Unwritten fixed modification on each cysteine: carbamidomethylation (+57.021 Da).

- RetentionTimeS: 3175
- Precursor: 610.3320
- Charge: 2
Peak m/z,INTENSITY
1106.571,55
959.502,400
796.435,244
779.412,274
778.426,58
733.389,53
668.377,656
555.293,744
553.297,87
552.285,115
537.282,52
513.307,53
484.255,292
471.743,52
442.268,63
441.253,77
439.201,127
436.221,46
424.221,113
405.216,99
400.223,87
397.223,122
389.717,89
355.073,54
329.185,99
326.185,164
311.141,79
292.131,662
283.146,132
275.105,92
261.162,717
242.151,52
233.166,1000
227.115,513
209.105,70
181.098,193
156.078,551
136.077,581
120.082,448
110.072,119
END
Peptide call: LFYQIASAVAH (99%)
Error: +8.0 ppm
Explained intensity: 92%
Backbone bonds with an ion: 10 of 10
Neutral mass: 1218.649 Da
Order taken from the database: none
Matched peaks:
110.072	imm(H)
120.082	imm(F)
136.077	imm(Y)
156.078	y1
209.105	y2-H2O
227.115	y2
233.166	a2
242.151	internal QI
261.162	b2
283.146	internal FY-CO
292.131	internal YQ
311.141	internal FY
326.185	y3
329.185	internal ASAV
389.717	y8-H2O^2
397.223	y4
400.223	internal QIAS
405.216	internal YQI
424.221	b3
439.201	internal FYQ
471.743	y9-NH3^2
484.255	y5
537.282	y6-H2O
552.285	b4
555.293	y6
668.377	y7
778.426	y8-H2O
779.412	y8-NH3
796.435	y8
959.502	y9
1106.571	y10

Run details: Sample origin: Homo sapiens. MS2 fragmentation method: HCD.